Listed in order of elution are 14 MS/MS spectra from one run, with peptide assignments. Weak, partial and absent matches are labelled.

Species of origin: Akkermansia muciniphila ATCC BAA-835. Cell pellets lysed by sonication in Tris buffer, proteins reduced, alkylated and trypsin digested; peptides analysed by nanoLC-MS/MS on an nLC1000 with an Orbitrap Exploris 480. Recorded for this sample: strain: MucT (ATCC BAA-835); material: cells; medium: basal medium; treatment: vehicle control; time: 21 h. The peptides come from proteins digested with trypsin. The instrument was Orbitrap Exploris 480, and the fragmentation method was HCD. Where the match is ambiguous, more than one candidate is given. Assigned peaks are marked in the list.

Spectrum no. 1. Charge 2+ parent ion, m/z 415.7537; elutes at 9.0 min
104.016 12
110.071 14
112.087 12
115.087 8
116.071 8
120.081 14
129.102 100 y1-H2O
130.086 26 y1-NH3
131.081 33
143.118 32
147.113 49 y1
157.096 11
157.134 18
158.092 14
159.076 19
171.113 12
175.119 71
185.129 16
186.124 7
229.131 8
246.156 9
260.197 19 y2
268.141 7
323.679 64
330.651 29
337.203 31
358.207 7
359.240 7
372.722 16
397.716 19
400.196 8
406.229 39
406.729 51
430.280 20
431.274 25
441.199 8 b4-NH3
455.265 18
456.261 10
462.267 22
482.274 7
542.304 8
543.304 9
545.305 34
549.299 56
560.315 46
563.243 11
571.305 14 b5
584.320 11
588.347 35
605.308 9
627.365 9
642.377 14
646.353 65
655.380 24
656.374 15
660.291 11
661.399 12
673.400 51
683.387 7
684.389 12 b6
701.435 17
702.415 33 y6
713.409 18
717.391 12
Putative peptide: KAEEIIK
P(correct): 65%
Other contenders: none
Measured neutral mass: 829.493 Da

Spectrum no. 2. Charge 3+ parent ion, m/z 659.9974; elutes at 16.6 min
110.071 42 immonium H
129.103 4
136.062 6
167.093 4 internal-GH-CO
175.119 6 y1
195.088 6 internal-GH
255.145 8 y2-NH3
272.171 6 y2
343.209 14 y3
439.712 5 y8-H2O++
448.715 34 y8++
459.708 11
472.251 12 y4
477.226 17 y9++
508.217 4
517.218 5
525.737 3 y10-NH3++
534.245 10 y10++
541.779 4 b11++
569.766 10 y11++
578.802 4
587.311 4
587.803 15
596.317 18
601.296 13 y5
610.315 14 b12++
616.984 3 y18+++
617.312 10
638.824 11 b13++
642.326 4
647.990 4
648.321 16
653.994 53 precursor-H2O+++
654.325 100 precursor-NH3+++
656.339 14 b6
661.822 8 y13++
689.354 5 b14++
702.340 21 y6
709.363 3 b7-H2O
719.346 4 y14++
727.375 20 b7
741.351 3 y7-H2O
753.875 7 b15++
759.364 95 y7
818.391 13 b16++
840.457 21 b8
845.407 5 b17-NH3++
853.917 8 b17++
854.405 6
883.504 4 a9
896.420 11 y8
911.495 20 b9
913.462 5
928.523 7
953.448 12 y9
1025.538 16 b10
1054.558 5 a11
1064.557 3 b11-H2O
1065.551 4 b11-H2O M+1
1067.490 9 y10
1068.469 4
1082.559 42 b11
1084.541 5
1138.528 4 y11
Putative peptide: EAARLDALANGHGTEEAPR
P(correct): 99%
Other contenders: none
Bond coverage: 15 of 18 | From protein: oligopeptidase A (Amuc_2167, B2UPU6) | Taxon: Akkermansia muciniphila | Measured neutral mass: 1976.970 Da

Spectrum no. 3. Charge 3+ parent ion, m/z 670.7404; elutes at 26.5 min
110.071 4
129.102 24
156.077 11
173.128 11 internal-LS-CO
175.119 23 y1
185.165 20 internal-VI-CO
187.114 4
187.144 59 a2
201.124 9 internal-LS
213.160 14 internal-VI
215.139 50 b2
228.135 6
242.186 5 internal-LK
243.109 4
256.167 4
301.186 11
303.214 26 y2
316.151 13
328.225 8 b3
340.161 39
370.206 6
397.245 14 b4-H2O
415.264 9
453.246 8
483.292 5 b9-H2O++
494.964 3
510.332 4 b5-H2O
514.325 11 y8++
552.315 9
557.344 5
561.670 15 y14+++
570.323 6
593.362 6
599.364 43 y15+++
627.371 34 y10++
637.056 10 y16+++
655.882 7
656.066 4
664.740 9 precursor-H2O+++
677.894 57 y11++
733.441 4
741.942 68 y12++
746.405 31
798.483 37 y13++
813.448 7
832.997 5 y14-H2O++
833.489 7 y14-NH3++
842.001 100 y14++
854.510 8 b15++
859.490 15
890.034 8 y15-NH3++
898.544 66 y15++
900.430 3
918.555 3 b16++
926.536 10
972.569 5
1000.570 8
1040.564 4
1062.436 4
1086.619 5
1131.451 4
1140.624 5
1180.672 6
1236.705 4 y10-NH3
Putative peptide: TLLSLKTPEVIIRNEKR
P(correct): 99%
Other contenders: none
Bond coverage: 10 of 16 | From protein: DNA-directed RNA polymerase subunit beta' (rpoC, B2UQY1) | Taxon: Akkermansia muciniphila | Measured neutral mass: 2009.199 Da

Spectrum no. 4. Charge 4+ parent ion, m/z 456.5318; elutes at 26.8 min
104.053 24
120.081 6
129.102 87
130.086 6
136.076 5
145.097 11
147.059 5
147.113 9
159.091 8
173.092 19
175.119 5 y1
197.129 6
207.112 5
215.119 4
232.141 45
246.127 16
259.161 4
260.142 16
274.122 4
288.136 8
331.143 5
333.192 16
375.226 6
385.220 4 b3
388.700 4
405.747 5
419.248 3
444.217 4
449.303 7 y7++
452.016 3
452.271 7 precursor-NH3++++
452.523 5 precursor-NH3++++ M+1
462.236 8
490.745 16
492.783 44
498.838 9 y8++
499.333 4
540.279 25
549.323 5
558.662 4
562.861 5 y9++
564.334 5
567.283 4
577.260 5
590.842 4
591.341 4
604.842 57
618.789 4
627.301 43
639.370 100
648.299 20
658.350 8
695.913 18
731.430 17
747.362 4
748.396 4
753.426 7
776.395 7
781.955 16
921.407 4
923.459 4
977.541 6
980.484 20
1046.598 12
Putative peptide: RLDKGEQVILLLNRR
P(correct): 90%
Other contenders: none
Bond coverage: 5 of 14 | From protein: Replication restart protein PriA (priA, B2ULA1) | Taxon: Akkermansia muciniphila | Measured neutral mass: 1822.098 Da

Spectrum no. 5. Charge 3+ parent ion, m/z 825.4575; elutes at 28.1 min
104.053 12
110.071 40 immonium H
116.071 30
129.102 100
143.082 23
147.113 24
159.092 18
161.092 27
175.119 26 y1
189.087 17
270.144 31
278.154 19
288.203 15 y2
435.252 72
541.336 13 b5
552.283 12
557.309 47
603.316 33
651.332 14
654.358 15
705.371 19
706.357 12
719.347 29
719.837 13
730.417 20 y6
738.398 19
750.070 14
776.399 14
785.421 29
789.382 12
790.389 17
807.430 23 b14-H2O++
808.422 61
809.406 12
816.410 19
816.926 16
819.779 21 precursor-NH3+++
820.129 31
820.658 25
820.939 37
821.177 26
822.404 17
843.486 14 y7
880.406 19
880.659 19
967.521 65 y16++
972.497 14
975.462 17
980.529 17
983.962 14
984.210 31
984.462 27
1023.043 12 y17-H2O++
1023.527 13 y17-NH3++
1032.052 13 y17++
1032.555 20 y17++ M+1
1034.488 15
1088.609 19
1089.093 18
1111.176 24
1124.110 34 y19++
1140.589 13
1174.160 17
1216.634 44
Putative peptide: KVALEPDNKELKEHLAELELR
P(correct): 90%
Other contenders: none
Bond coverage: 7 of 20 | From protein: RNA polymerase sigma factor SigA (sigA, B2UM02) | Taxon: Akkermansia muciniphila | Measured neutral mass: 2473.351 Da

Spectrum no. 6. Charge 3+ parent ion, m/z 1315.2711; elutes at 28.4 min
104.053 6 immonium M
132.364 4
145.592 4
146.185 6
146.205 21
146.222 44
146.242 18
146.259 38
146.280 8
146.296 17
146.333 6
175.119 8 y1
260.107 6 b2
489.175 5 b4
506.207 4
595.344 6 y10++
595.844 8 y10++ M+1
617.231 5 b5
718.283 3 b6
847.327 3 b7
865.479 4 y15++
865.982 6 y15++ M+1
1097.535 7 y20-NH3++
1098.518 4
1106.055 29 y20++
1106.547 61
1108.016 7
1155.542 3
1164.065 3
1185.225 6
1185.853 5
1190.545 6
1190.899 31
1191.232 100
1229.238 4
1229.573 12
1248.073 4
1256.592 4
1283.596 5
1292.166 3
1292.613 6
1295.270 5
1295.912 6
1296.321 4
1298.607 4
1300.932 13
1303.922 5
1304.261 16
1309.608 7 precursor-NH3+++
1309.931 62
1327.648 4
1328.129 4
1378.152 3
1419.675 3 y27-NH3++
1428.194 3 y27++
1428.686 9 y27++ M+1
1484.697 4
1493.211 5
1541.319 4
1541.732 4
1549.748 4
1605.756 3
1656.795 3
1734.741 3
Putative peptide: MQDNQTELETTAAANDTSCSCPSARELAVTRFQQAR
P(correct): 90%
Other contenders: none
Bond coverage: 10 of 35 | From protein: DUF883 domain-containing protein (Amuc_0162, B2ULW2) | Taxon: Akkermansia muciniphila | Measured neutral mass: 3942.791 Da

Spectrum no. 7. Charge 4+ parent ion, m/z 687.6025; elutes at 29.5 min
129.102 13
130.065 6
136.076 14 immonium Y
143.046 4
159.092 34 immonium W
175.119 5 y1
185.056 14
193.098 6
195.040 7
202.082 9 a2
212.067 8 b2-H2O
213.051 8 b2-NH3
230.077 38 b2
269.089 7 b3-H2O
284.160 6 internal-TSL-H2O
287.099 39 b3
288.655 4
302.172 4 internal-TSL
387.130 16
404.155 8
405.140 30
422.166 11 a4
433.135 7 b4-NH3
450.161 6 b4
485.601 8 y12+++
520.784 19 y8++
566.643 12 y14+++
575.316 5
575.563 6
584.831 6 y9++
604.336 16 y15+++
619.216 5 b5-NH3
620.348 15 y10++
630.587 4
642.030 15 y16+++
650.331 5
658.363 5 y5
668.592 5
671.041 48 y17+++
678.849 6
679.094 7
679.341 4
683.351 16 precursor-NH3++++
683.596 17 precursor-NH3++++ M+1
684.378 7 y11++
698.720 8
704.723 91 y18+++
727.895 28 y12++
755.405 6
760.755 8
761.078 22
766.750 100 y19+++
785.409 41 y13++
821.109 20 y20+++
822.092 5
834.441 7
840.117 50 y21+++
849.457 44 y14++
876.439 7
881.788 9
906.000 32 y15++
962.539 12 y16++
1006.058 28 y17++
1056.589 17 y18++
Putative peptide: DNGYWTSLLKDSQAKPERLNQQR
P(correct): 99%
Other contenders: none
Bond coverage: 16 of 22 | From protein: Peptidase M16 domain protein (Amuc_0576, B2UPD6) | Taxon: Akkermansia muciniphila | Measured neutral mass: 2746.381 Da

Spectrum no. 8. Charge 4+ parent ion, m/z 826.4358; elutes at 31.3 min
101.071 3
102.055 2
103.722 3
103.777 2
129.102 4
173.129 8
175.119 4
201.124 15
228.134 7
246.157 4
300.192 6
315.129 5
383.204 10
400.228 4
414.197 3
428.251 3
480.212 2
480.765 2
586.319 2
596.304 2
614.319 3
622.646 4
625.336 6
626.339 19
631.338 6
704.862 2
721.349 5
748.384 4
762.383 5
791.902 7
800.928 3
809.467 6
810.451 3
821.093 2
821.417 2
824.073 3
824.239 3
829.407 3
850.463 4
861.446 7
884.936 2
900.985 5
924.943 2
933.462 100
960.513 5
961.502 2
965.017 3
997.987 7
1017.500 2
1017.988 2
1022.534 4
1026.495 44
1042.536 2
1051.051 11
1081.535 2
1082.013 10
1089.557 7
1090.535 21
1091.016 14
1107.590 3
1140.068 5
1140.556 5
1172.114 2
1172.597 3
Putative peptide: no peptide assigned
Measured neutral mass: 3301.714 Da

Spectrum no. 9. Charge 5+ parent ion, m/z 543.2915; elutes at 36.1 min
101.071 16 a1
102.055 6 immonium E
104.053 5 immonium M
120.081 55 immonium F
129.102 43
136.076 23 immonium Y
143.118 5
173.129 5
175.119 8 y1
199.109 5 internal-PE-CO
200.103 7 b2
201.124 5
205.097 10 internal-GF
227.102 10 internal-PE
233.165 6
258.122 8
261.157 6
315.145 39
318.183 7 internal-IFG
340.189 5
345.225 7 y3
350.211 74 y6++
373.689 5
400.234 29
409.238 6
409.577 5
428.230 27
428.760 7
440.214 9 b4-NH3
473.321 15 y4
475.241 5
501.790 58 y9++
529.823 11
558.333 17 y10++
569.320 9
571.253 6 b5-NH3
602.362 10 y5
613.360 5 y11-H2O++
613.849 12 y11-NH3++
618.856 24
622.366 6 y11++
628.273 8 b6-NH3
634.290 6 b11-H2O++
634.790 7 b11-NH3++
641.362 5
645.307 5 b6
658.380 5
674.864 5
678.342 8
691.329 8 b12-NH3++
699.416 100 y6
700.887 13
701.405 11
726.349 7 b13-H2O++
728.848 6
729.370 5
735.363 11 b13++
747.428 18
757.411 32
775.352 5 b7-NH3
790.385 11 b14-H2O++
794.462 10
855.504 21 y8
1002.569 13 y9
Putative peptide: QAKEMGFSDKYLAQIFGVPEKAVR
P(correct): 90%
Other contenders: none
Bond coverage: 11 of 23 | From protein: Carbamoyl phosphate synthase large chain (carB, B2UPH5) | Taxon: Akkermansia muciniphila | Measured neutral mass: 2711.421 Da

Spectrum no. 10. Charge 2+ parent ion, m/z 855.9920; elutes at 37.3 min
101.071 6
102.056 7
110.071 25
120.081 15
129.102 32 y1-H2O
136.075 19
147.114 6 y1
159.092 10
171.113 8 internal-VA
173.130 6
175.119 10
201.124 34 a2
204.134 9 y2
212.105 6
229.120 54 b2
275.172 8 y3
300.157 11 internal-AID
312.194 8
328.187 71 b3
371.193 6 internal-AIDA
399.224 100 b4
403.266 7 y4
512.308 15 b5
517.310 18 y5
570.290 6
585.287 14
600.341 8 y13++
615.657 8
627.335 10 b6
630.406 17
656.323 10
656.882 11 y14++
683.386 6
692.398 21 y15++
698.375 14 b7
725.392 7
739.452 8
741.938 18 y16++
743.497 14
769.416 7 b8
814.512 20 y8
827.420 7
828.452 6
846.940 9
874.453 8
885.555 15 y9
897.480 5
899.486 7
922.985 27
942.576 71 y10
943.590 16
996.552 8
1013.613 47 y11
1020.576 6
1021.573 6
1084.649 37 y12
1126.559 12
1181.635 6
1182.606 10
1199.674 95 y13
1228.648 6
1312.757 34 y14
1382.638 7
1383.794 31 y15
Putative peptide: DIVAIDAAGAALLNKAGK
P(correct): 99%
Other contenders: none
Bond coverage: 14 of 17 | From protein: DUF362 domain-containing protein (Amuc_0961, B2UQQ8) | Taxon: Akkermansia muciniphila | Measured neutral mass: 1709.969 Da

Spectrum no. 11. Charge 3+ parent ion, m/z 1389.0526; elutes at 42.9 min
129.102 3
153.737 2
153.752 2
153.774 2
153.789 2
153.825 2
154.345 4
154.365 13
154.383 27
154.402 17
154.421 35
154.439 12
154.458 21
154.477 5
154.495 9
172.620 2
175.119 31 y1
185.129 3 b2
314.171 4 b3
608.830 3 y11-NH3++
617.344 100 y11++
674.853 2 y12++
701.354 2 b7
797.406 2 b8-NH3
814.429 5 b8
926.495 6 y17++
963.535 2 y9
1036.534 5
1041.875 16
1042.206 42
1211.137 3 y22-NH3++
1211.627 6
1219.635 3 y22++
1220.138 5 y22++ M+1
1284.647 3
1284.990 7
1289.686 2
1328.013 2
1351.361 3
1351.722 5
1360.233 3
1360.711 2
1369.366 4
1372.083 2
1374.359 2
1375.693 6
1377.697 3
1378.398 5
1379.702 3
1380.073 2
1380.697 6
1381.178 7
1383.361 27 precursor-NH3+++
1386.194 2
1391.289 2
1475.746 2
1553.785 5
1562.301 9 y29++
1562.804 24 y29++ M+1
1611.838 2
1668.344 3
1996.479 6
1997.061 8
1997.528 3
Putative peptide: LAEVSSNIIDQCVAQGVPFGREYGGLLDNRSFGGAQLKR
P(correct): 90%
Other contenders: none
Bond coverage: 11 of 38 | From protein: succinate dehydrogenase (Amuc_0985, B2UQS9) | Taxon: Akkermansia muciniphila | Measured neutral mass: 4164.136 Da

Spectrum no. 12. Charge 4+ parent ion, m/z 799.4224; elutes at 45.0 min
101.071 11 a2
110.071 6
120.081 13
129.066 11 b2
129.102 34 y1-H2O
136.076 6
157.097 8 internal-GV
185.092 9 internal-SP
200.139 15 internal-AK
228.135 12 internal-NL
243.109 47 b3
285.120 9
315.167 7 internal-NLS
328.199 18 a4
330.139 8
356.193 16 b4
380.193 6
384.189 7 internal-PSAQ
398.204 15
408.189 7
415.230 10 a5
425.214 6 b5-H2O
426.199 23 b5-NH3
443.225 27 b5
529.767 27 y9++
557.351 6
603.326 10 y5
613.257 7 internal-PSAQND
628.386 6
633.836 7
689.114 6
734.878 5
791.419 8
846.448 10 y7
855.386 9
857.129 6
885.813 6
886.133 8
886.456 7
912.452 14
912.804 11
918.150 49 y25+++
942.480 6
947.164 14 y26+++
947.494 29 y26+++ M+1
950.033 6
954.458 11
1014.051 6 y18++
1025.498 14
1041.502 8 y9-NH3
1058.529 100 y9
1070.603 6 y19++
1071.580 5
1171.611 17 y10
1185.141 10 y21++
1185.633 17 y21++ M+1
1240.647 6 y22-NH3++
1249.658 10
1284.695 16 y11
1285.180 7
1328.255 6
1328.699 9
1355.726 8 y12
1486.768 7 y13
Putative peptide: GANLSPSAQNDLEVAKIMALIPDKDWNGVK
P(correct): 99%
Other contenders: none
Bond coverage: 14 of 29 | From protein: Tetratricopeptide repeat protein (Amuc_0543, B2UP11) | Taxon: Akkermansia muciniphila | Measured neutral mass: 3193.660 Da

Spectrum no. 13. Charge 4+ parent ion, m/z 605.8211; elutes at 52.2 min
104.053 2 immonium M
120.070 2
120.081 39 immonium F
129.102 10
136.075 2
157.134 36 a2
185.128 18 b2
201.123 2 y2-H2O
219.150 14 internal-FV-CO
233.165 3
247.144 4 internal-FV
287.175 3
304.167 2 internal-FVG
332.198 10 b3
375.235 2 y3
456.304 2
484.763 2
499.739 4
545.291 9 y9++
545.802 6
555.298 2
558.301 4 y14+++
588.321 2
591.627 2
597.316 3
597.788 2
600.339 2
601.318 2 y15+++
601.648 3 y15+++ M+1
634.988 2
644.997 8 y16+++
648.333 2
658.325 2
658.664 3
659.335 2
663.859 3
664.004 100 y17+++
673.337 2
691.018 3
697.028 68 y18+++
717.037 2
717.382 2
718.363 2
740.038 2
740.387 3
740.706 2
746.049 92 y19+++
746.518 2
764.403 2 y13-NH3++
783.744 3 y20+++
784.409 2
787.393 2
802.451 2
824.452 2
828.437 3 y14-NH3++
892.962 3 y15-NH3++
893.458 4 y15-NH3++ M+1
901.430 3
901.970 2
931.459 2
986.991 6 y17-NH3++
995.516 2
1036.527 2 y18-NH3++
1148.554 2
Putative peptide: ALFVGMEQAVREMRQAIDRLS
P(correct): 99%
Other contenders: none
Bond coverage: 9 of 20 | From protein: Pyridoxine 5'-phosphate synthase (pdxJ, B2URE7) | Taxon: Akkermansia muciniphila | Measured neutral mass: 2419.255 Da

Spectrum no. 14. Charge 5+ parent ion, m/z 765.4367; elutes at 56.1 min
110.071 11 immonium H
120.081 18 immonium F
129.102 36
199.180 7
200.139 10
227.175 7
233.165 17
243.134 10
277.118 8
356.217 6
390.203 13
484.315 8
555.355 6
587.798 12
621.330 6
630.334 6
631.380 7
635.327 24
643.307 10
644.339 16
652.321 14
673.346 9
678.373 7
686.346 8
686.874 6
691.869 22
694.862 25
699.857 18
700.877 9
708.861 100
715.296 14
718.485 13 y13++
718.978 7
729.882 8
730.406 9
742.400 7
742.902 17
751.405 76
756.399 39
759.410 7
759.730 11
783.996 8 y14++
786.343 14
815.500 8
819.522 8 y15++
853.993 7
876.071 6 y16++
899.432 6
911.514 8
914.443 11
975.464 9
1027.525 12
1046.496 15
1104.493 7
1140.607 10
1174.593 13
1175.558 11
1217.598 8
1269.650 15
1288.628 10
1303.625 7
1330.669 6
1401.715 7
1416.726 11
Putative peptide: FHEAGEEYVKEKPTQSVLIAMGVGLLIGLLIRRR
P(correct): 60%
Other contenders: none
Measured neutral mass: 3822.147 Da